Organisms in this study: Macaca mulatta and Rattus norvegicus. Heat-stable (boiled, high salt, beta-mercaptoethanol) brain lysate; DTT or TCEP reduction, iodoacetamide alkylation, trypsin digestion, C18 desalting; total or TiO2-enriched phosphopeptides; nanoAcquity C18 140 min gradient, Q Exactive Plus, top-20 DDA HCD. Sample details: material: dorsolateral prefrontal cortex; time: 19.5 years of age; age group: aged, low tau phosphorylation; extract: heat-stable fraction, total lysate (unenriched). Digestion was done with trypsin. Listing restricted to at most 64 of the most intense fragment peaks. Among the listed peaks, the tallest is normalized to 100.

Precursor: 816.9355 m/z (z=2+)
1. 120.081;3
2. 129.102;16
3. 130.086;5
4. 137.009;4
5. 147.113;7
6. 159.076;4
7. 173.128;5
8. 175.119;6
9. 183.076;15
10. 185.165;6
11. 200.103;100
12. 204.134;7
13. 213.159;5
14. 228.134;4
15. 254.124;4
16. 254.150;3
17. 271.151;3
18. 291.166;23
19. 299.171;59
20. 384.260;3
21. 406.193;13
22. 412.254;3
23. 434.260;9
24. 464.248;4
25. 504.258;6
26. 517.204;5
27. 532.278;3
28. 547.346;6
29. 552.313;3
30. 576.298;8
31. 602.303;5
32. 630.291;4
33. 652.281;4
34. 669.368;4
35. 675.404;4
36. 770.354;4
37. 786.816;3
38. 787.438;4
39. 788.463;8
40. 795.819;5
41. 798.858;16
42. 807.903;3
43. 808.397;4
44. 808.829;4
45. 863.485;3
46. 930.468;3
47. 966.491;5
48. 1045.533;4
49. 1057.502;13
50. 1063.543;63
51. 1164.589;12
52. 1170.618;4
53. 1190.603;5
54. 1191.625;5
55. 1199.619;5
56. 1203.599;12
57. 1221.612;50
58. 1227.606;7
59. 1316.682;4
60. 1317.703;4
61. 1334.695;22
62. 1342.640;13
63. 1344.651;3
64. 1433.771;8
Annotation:
129.102: y1-H2O
130.086: y1-NH3
147.113: y1
159.076: int(GT)
183.076: b2-NH3
185.165: int(VI-CO)
200.103: b2
213.159: int(VI)
228.134: int(QV)
299.171: b3
384.260: a4
412.254: b4
434.260: y4
517.204: int(PCSTQ)
532.278: y10^2
547.346: y5
552.313: b6-H2O
602.303: y12-H2O^2
630.291: int(PCSTQI)
675.404: y6
863.485: y8
966.491: y9
1045.533: y10-H2O
1063.543: y10
1164.589: y11
1203.599: y12-H2O
1221.612: y12
1316.682: y13-H2O
1334.695: y13
1433.771: y14
Leading candidate: AQVIGTPCSTQISSLK
Confidence: near certain
Runners-up: none found
PTMs: none
Chemical formula: C69H121N19O24S
Theoretical neutral mass: 1631.8553 Da
Precursor mass error: +0.7 ppm
Cleavages seen: 11 of 15
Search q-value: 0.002
Protein match: Oligodendrocyte-myelin glycoprotein (OMG, F7GZA4)
Precursor neutral mass: 1631.856 Da